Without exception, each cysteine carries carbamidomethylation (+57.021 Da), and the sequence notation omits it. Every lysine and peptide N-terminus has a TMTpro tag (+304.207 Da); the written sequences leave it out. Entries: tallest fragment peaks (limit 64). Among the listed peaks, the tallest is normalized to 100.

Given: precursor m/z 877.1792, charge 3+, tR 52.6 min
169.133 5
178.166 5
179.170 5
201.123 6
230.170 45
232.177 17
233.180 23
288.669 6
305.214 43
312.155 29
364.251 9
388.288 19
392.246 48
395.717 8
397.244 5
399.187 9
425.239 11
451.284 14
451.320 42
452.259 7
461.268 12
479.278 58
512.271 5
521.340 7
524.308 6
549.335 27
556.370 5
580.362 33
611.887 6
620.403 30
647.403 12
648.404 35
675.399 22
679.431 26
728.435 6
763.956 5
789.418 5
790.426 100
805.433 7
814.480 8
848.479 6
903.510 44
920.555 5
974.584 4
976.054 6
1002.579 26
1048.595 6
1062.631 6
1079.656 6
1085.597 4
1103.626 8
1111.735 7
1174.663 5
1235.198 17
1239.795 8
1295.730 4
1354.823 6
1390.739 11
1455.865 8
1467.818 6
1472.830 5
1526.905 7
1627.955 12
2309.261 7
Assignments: [(451.320, "y_1 +K"), (580.362, "y_2 +E"), (679.431, "y_3 +V"), (1111.735, "y_4 +K"), (556.370, "y_4^2"), (1239.795, "y_5 +Q"), (620.403, "y_5^2"), (1354.823, "y_6 +D"), (1455.865, "y_7 +T"), (728.435, "y_7^2"), (1526.905, "y_8 +A"), (763.956, "y_8^2"), (1627.955, "y_9 +T"), (814.480, "y_9^2"), (920.555, "y_11^2 +LV"), (392.246, "b_1 +S"), (479.278, "b_2 +S"), (675.399, "b_4 +PV"), (790.426, "b_5 +D"), (903.510, "b_6 +L"), (1002.579, "b_7 +V"), (1103.626, "b_8 +T"), (1174.663, "b_9 +A"), (1390.739, "b_11 +TD"), (976.054, "b_13^2 +QK"), (611.887, "y_5-17^2"), (461.268, "b_2-18"), (364.251, "a_1"), (451.284, "a_2"), (647.403, "a_4"), (974.584, "a_7"), (201.123, "internal VT"), (312.155, "internal PVD"), (399.187, "internal SPVD"), (425.239, "internal PVDL"), (524.308, "internal PVDLV"), (305.214, "intact tag")]
Possible peptides:
1) SSPVDLVTATDQKVEK, firm
Calculated monoisotopic mass: 2628.5156 Da
Share of listed intensity explained: 70%
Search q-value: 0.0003
Protein match: Inositol monophosphatase 1 (IMPA1, P29218)
Species: Homo sapiens
Precursor neutral mass: 2628.516 Da
Residues the ladder does not order: P3-V4

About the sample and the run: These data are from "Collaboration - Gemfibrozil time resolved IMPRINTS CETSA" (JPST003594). Organism of origin: Homo sapiens. Protease for the digest: trypsin. Which instrument and fragmentation? Q Exactive and HCD.